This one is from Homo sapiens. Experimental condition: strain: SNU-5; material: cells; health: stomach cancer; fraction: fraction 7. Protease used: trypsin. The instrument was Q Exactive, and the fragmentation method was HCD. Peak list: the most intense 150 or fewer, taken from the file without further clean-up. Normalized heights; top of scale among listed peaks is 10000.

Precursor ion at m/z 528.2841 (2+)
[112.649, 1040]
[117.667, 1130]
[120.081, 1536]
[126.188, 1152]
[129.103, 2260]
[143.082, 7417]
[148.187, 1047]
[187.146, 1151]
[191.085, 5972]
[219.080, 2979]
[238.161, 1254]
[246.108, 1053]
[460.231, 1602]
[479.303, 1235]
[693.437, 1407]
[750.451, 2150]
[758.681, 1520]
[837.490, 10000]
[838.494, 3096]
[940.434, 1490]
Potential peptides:
* SMSGTIQLGR(+6) 99%
Monoisotopic mass: 1054.5537 Da; Precursor mass error: -0.0 ppm; Intensity explained: 58%; Cleavages seen: 5 of 9; Source protein: Vesicle transport protein SEC20 (BNIP1, Q12981); Precursor neutral mass: 1054.554 Da; Order not fixed by the main ion series: S1-M2, T5-I6, Q7-L8, G9-R10
Peaks accounted for:
y8+: 837.49
a2+: 191.09
y8+ isotope: 838.49
b2+: 219.08
y7+: 750.45
y6+: 693.44
y2+: 238.16
y4+: 479.30
int. SGT: 246.11